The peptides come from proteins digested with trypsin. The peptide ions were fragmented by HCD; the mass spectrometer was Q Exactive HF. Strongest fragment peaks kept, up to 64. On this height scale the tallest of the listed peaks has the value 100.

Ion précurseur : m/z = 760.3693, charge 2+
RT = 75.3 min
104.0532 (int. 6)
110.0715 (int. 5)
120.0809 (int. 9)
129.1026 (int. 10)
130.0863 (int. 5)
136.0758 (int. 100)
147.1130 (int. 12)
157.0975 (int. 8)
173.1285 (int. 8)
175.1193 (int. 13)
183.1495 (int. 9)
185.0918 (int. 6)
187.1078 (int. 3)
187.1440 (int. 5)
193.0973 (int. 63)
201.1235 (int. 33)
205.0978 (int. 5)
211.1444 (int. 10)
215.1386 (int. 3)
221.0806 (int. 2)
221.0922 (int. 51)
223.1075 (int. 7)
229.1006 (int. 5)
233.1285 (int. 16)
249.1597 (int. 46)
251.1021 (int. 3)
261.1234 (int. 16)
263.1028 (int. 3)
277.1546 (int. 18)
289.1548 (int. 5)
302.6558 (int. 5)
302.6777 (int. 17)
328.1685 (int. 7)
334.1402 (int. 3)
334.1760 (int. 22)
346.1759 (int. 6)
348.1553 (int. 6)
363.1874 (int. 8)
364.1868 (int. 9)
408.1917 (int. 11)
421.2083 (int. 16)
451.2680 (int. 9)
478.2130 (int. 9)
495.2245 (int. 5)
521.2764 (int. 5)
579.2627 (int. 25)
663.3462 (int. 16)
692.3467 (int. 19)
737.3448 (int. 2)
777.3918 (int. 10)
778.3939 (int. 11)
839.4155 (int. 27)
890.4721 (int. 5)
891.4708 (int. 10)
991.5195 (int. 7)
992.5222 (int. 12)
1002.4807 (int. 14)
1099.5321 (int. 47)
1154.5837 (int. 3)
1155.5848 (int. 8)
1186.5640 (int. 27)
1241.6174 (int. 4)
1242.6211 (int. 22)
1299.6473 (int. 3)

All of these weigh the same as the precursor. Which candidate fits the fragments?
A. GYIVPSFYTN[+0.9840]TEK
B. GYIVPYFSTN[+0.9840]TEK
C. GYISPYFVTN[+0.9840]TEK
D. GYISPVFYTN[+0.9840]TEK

Candidate C: GYISPYFVTN[+0.9840]TEK. b and y ions that find a matching peak: 5 for A, 5 for B, 10 for C and 8 for D.

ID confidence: high, 90%
Peak annotations: 120.08: imm. F, 129.10: y1-18, 130.09: y1-17, 136.08: imm. Y, 147.11: y1, 157.10: internal SP-28, 173.13: internal IS-28, 185.09: internal SP, 193.10: a2, 201.12: internal IS, 221.09: b2, 233.13: internal PY-28, 249.16: internal YI-28, 261.12: internal PY, 277.15: internal YI, 334.18: b3, 346.18: internal YIS-18, 348.16: internal SPY, 364.19: internal YIS, 408.19: internal PYF, 421.21: b4, 495.22: internal SPYF, 692.35: y6, 839.42: y7, 1002.48: y8, 1099.53: y9, 1186.56: y10, 1299.65: y11